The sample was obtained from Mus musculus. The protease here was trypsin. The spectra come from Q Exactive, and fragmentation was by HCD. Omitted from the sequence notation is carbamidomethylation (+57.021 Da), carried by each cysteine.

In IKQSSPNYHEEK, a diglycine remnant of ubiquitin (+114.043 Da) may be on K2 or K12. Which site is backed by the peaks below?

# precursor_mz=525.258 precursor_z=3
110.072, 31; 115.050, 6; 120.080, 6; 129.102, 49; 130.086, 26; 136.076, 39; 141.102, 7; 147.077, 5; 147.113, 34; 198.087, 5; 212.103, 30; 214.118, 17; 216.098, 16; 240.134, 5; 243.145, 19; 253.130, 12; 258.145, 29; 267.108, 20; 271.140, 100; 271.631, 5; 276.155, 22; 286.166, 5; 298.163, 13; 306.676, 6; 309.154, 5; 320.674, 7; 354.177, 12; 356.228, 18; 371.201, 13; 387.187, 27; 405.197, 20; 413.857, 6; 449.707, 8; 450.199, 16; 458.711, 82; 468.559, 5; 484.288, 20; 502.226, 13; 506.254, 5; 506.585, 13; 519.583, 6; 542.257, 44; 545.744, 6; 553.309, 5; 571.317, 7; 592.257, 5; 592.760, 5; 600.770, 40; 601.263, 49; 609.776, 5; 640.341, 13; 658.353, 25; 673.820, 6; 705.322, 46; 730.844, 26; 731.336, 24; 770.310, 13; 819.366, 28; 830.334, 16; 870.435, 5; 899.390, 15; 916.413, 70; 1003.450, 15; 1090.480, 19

The ions y7²⁺ at 458.711, y5 at 705.322 and y7 at 916.413 fit K2 and not K12. The modified residue is K2: IK[GG]QSSPNYHEEK.

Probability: 0.99
Fragment assignments:
m/z 458.711: y7²⁺
m/z 916.413: y7
m/z 129.102: y1-H2O
m/z 601.263: y10-NH3²⁺
m/z 705.322: y5
m/z 542.257: y4
m/z 600.770: y10-H2O²⁺
m/z 136.076: immonium Y
m/z 147.113: y1
m/z 110.072: immonium H
m/z 212.103: int PN
m/z 258.145: y2-H2O
m/z 819.366: y6
m/z 387.187: y3-H2O
m/z 130.086: y1-NH3
m/z 730.844: y11²⁺
m/z 658.353: b5
m/z 276.155: y2
m/z 484.288: b3
m/z 267.108: int HE
m/z 405.197: y3
m/z 1090.480: y9
m/z 356.228: b2
m/z 450.199: y7-NH3²⁺
m/z 216.098: int QS
m/z 1003.450: y8
m/z 899.390: y7-NH3
m/z 502.226: y8²⁺
m/z 371.201: int K[GG]Q
m/z 770.310: int PNYHEE
m/z 640.341: b5-H2O
m/z 449.707: y7-H2O²⁺
m/z 571.317: b4
m/z 320.674: b5-H2O²⁺
m/z 519.583: precursor-NH3³⁺
m/z 545.744: y9²⁺
m/z 553.309: b4-H2O
m/z 286.166: b4²⁺
m/z 609.776: y10²⁺
m/z 198.087: int QS-H2O
m/z 271.631: y4²⁺